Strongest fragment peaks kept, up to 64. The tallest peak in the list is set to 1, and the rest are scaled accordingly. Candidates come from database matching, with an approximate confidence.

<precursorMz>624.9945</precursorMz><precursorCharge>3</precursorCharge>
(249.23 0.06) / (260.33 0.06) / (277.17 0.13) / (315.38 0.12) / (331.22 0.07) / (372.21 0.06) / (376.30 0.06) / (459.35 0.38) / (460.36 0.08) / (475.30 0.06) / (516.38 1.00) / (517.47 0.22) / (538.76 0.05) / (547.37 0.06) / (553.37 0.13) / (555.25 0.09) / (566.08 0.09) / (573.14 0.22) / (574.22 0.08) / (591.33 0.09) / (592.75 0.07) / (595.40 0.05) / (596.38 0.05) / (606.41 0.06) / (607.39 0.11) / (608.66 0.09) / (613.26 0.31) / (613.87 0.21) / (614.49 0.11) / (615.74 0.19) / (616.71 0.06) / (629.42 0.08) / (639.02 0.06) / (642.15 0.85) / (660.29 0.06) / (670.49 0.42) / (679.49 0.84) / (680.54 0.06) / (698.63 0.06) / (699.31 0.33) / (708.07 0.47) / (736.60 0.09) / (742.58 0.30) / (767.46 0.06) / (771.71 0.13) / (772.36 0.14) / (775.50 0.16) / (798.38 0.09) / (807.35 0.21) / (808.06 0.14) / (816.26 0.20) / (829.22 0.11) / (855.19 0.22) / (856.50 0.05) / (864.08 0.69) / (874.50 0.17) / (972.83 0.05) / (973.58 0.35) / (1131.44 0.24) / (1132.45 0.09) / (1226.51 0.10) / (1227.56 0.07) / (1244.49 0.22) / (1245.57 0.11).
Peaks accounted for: y2 +LK = 260.33, y3 +A = 331.22, y5 +GA = 459.35, y6 +G = 516.38, y7 +I = 629.42, y7++ = 315.38, y10 +GGL = 856.50, y14++ = 642.15, y15++ +N = 699.31, y17++ +FS = 816.26, b5 = 591.33, b11 = 1131.44, b12 +L = 1244.49, b13++ +I = 679.49, b14++ +G = 708.07, b15++ +G = 736.60, b16++ +A = 772.36, b18++ +AL = 864.08, b12-H2O++ = 613.87, b17-H2O++ = 798.38, b18-H2O++ = 855.19, a6 = 660.29, a7 = 775.50, a8 = 874.50, b13-H2O++ or b6-H2O = 670.49, y8 or y16++ = 742.58, b17++ or y17-H2O++ = 807.35, y5 isotope = 460.36, y6 isotope = 517.47, b11 isotope = 1132.45, b12 isotope = 1245.57
Hits: {"ELFSNPDVDGGLIGGAALK": "confident"}
PTMs: none
Formula: C83H133N21O28
Precursor mass error: -0.7 ppm
Matched intensity: 71%
Cleavages seen: 12 of 18
Source protein: Triosephosphate isomerase (tpiA, Q8A0U2)
Position in protein: 221-239
Species: Bacteroides thetaiotaomicron
Observed mass: 1871.962 Da
Order not fixed by the main ion series: E1-L2, F3-S4, P6-D9

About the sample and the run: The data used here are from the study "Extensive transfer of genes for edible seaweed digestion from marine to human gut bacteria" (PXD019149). This one is from Bacteroides thetaiotaomicron. Sample conditions: strain: 3731. Protease: trypsin. MS/MS on LTQ Orbitrap Classic, fragmentation by CID. The fragment scans are low resolution (about ±0.5 m/z).